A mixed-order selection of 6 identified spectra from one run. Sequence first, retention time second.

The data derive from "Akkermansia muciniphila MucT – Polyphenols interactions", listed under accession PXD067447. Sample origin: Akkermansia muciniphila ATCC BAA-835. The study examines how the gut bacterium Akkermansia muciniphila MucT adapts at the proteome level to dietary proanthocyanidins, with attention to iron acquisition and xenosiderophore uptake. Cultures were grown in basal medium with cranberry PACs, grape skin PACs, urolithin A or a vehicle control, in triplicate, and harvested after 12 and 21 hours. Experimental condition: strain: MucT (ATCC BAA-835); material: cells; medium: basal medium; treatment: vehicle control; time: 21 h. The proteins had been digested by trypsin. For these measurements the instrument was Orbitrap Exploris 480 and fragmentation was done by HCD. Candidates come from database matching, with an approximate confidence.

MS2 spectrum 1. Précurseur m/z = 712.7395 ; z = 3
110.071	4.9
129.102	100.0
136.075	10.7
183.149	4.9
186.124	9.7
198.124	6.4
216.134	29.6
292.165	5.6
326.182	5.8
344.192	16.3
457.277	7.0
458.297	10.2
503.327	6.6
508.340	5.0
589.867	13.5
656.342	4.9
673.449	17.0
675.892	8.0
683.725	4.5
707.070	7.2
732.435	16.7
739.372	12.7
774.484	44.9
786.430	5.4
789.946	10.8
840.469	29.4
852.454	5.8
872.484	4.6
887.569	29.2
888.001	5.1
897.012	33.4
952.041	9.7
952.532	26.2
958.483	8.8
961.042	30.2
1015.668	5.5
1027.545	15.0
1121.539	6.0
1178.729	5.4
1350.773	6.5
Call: SKQLTDIGDYKITGLSIRK
P(correct): 99%
Assignments:
- y4, 503.327
- y7, 774.484
- y8, 887.569
- y9, 1015.668
- y9++, 508.340
- y10, 1178.729
- y10++, 589.867
- y12, 1350.773
- y12++, 675.892
- y13++, 732.435
- y14++, 789.946
- y15++, 840.469
- y16++, 897.012
- y17++, 961.042
- y18+++, 683.725
- b2, 216.134
- b3, 344.192
- b4, 457.277
- b7, 786.430
- b9, 958.483
- b10, 1121.539
- y1-H2O, 129.102
- y16-H2O++, 888.001
- y17-H2O++, 952.041
- y17-NH3++, 952.532
- b2-H2O, 198.124
- b3-H2O, 326.182
- b16-NH3++, 852.454
- parent-NH3+++, 707.070
- YK internal, 292.165
- imm(Y), 136.075
tR = 25.9 min

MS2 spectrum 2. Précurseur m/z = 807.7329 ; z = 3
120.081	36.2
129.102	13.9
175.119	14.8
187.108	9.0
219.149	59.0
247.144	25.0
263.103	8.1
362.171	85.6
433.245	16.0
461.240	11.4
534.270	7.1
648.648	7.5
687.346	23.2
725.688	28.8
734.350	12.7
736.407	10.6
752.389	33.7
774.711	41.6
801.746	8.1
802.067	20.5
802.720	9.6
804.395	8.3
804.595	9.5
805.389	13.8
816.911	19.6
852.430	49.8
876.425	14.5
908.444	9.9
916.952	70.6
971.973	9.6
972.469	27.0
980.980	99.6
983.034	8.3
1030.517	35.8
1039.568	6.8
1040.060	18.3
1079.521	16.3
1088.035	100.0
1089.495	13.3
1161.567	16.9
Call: VFDVQEAEKRQSQAAAEEVMR
P(correct): 99%
Assignments:
- y1, 175.119
- y4, 534.270
- y6, 734.350
- y7, 805.389
- y8, 876.425
- y13++, 752.389
- y14++, 816.911
- y15++, 852.430
- y16++, 916.952
- y17++, 980.980
- y18++, 1030.517
- y18+++, 687.346
- y19++, 1088.035
- y19+++, 725.688
- y20++, 1161.567
- y20+++, 774.711
- b2, 247.144
- b3, 362.171
- b4, 461.240
- y16-NH3++, 908.444
- y17-H2O++, 971.973
- y17-NH3++, 972.469
- y19-NH3++, 1079.521
- a2, 219.149
- a4, 433.245
- FD internal, 263.103
- imm(F), 120.081
tR = 25.4 min

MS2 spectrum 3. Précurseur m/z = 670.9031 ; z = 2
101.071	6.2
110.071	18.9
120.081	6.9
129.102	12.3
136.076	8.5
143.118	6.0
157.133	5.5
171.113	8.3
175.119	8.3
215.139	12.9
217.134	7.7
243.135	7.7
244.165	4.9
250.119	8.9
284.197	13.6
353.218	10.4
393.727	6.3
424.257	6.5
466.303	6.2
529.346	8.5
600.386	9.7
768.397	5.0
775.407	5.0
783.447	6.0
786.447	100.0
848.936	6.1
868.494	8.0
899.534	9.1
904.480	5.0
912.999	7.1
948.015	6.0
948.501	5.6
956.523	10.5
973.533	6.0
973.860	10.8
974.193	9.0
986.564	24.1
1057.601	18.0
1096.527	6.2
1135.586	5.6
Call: GLLASIPQLSSVR
P(correct): 90%
Assignments:
- y1, 175.119
- y7, 786.447
- y7++, 393.727
- y8, 899.534
- y9, 986.564
- y10, 1057.601
- b2, 171.113
- b3, 284.197
- b5-H2O, 424.257
- a2, 143.118
- imm(Q), 101.071
tR = 36.2 min

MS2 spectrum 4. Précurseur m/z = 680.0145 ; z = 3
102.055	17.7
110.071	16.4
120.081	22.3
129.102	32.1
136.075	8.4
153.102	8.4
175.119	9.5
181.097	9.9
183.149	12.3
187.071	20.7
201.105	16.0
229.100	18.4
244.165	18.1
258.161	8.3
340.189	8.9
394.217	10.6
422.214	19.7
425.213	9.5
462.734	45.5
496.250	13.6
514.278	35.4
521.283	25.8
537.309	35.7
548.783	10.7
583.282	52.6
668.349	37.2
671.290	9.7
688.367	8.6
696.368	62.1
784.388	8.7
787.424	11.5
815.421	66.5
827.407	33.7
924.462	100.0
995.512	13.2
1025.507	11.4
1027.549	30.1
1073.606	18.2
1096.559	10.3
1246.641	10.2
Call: ANVHVFFPTTPMLSAYSR
P(correct): 99%
Assignments:
- y1, 175.119
- y3, 425.213
- y4, 496.250
- y5, 583.282
- y6, 696.368
- y7, 827.407
- y8, 924.462
- y8++, 462.734
- y9, 1025.507
- b4, 422.214
- b5, 521.283
- b6, 668.349
- b7, 815.421
- b9-H2O, 995.512
- b10-H2O, 1096.559
- b10-H2O++, 548.783
- a4, 394.217
- a7, 787.424
- PM-CO internal, 201.105
- PM internal, 229.100
- imm(H), 110.071
- imm(F), 120.081
- imm(Y), 136.075
tR = 36.4 min

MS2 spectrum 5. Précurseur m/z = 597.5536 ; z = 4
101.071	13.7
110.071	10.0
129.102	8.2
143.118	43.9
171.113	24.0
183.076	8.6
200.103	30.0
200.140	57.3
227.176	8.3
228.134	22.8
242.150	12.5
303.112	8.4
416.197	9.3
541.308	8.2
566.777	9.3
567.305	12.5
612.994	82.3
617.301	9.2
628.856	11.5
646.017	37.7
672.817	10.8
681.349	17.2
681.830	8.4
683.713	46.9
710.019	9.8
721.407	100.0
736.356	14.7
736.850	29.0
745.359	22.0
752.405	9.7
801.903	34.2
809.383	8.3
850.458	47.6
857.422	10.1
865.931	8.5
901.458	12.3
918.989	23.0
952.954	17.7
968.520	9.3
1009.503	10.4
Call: GLAQLCAQIQQTHQDASGSFRK
P(correct): 99%
Assignments:
- y7, 752.405
- y10++, 566.777
- y11++, 617.301
- y13++, 745.359
- y14++, 801.903
- y15++, 865.931
- y16++, 901.458
- y17++, 952.954
- y18++, 1009.503
- b2, 171.113
- b3, 242.150
- y1-H2O, 129.102
- y12-NH3++, 672.817
- y13-H2O++, 736.356
- y13-NH3++, 736.850
- y15-NH3++, 857.422
- a2, 143.118
- CAQ internal, 303.112
- AQLC internal, 416.197
- imm(Q), 101.071
- imm(H), 110.071
tR = 30.3 min

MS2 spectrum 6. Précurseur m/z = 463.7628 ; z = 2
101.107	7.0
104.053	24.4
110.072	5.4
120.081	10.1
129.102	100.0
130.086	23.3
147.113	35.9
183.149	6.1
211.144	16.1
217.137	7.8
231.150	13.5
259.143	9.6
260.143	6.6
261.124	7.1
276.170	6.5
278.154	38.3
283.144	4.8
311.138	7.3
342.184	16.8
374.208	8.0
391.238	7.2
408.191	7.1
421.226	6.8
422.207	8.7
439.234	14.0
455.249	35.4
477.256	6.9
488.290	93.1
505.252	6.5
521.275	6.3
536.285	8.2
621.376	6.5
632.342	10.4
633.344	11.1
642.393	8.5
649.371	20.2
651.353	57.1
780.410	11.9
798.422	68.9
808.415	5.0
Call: KFYPLMK
P(correct): 99%
Assignments:
- y1, 147.113
- y2, 278.154
- y3, 391.238
- y4, 488.290
- y5, 651.353
- y6, 798.422
- b2, 276.170
- b3, 439.234
- b4, 536.285
- b5, 649.371
- b6, 780.410
- y1-H2O, 129.102
- y1-NH3, 130.086
- y2-H2O, 260.143
- y2-NH3, 261.124
- y3-NH3, 374.208
- b2-NH3, 259.143
- b3-H2O, 421.226
- b3-NH3, 422.207
- b5-NH3, 632.342
- a1, 101.107
- a5, 621.376
- parent-NH3++, 455.249
- PL-CO internal, 183.149
- PL internal, 211.144
- FY-CO internal, 283.144
- FY internal, 311.138
- PLM internal, 342.184
- FYP internal, 408.191
- FYPL internal, 521.275
- imm(M), 104.053
- imm(F), 120.081
tR = 20.1 min